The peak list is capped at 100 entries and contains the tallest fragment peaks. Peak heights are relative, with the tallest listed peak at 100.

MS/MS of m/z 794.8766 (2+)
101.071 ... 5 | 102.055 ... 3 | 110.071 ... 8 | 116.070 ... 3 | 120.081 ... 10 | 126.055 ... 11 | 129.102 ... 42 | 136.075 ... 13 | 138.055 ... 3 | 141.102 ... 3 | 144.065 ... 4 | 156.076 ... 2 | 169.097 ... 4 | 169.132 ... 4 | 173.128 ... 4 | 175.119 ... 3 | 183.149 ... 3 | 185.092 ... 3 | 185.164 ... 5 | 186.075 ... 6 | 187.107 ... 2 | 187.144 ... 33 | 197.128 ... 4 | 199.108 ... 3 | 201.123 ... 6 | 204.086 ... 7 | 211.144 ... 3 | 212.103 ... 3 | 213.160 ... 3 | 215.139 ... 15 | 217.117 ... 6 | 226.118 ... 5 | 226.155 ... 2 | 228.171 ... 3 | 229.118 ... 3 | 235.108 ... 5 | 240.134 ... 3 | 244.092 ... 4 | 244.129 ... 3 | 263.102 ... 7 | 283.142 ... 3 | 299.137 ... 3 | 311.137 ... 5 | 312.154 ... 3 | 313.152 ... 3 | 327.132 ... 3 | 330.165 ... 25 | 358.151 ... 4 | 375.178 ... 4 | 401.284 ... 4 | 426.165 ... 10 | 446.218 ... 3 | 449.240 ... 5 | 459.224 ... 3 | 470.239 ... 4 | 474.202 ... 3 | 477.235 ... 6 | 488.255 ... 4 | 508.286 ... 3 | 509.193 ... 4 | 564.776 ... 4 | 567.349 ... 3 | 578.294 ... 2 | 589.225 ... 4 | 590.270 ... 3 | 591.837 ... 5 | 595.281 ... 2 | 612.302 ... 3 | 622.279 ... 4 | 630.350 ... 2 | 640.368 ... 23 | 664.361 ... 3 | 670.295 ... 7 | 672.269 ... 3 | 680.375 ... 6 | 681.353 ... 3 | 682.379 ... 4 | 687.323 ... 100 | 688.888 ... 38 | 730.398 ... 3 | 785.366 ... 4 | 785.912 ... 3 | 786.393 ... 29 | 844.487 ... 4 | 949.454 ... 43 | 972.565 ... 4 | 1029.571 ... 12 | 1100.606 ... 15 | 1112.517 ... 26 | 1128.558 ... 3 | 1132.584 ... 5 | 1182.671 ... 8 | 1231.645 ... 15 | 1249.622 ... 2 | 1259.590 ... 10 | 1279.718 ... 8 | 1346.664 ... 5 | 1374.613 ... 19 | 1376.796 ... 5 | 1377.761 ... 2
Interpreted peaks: Imm-F 120.081; Imm-Y 136.075; int AP-CO 141.102; int AP 169.097; y_1 175.119; a_2 187.144; b_2-H2O 197.128; int ID-CO 201.123; b_2 215.139; int ID 229.118; int DF-CO 235.108; int DF 263.102; int FY-CO 283.142; int YY-CO 299.137; int FY 311.137; b_3-H2O 312.154; int PGSA 313.152; int YY 327.132; b_3 330.165; y_3-NH3 358.151; y_3 375.178; int DFY 426.165; y_4 446.218; a_4 449.240; b_4-H2O 459.224; int FYY 474.202; b_4 477.235; int DFYY 589.225; y_6 590.270; y_7-NH3 670.295; y_7 687.323; y_8 786.393; y_9 949.454; y_10 1112.517; y_11 1259.590; y_12 1374.613
Best match: TIDFYYVPGSAPCR (near certain)
Modifications: none
Chemical formula: C73H105N17O21S
Mass error: -0.3 ppm
Residues the ladder does not order: T1-I2, G9-S10, P12-C13

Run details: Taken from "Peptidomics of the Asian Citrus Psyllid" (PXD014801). Source species: Diaphorina citri. Sample preparation did not include digestion with a protease. The spectra were recorded on Orbitrap Fusion Lumos.